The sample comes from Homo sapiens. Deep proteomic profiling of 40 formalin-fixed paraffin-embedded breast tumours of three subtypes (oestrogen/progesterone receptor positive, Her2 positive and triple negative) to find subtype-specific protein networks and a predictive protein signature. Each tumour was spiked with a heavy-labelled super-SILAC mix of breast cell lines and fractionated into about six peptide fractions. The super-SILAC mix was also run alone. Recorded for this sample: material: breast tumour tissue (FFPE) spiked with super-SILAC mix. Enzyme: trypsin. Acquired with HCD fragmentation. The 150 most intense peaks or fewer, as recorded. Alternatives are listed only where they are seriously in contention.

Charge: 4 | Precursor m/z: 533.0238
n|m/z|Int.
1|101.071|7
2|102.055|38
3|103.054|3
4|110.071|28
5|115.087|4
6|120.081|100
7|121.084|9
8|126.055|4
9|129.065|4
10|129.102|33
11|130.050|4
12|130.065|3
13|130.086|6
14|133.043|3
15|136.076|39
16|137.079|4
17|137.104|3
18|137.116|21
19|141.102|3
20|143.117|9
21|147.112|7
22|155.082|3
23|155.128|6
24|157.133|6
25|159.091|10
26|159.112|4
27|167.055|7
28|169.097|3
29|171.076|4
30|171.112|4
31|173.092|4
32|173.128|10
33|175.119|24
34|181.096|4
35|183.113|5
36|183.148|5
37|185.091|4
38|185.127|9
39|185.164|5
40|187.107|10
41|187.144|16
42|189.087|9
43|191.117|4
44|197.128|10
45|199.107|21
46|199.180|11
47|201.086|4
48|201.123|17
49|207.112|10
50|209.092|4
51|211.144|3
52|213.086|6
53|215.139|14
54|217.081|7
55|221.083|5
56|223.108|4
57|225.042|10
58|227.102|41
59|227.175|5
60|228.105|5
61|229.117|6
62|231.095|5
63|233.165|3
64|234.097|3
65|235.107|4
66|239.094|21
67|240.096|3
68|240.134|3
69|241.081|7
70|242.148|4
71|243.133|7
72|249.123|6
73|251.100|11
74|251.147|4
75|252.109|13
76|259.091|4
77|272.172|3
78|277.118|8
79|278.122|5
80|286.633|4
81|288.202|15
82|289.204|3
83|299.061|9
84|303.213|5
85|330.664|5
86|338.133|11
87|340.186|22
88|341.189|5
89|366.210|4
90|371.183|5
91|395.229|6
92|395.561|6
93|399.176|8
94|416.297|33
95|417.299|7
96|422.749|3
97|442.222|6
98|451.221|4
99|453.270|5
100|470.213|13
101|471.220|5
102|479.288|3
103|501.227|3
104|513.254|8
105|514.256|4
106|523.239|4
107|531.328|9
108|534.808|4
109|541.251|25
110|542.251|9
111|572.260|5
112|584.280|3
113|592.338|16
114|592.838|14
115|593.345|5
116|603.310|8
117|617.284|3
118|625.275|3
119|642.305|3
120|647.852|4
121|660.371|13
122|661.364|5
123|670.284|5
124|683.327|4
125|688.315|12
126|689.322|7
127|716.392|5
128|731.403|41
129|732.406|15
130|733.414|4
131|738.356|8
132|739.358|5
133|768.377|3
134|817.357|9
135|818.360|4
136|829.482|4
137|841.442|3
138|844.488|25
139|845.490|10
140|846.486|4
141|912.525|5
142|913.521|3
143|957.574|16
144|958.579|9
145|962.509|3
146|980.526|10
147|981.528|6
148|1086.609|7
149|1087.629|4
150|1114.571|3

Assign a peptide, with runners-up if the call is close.
GGHFAAFEEPELLAQ[Deamidated]DIRK
Estimated probability: 0.99

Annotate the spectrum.
147.112  y1
303.213  y2
416.297  y3
531.328  y4
660.371  y5
731.403  y6
366.210  y6^2+
844.488  y7
422.749  y7^2+
957.574  y8
479.288  y8^2+
1086.609  y9
592.338  y10^2+
395.229  y10^3+
252.109  b3
399.176  b4
470.213  b5
541.251  b6
688.315  b7
817.357  b8
129.102  y1-18
130.086  y1-17
534.808  y9-18^2+
647.852  y11-18^2+
234.097  b3-18
523.239  b6-18
371.183  a4
442.222  a5
513.254  a6
340.186  int PEL
453.270  int PELL
102.055  immonium E
110.071  immonium H
120.081  immonium F
121.084  immonium F iso1
341.189  int PEL iso1
395.561  y10^3+ iso1
417.299  y3 iso1
471.220  b5 iso1
514.256  a6 iso1
542.251  b6 iso1
592.838  y10^2+ iso1
689.322  b7 iso1
732.406  y6 iso1
733.414  y6 iso2
818.360  b8 iso1
845.490  y7 iso1
958.579  y8 iso1

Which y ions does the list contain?
y1, y2, y3, y4, y5, y6, y7, y8, y9 and y10.

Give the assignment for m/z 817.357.
m/z: 817.357 | Ion: b8 | Description: the first 8 residues (GGHFAAFE), charge 1+